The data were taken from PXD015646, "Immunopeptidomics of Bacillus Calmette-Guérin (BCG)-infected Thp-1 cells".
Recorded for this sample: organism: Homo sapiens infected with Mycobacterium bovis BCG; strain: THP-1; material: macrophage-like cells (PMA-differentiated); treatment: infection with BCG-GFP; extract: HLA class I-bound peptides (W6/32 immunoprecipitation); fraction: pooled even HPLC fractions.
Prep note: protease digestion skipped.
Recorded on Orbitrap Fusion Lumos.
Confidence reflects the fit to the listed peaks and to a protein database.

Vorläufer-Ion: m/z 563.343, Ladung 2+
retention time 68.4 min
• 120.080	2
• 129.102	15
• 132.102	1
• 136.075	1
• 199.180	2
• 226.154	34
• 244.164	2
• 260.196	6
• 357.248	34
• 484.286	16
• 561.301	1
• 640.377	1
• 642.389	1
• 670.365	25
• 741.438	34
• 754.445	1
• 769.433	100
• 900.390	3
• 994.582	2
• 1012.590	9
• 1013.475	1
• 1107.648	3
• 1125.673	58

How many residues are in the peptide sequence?
Residues: 9.

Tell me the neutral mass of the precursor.
Taking the proton mass 1.00728 off the m/z and then multiplying by 2 gives 1124.671 Da.

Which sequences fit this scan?
- RVLDWVPKL 99%

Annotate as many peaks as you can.
- 132.102: y1
- 260.196: y2
- 357.248: y3
- 642.389: y5
- 484.286: b4
- 670.365: b5
- 769.433: b6
- 994.582: b8
- 741.438: a6
- 1125.673: precursor
- 226.154: int(PK)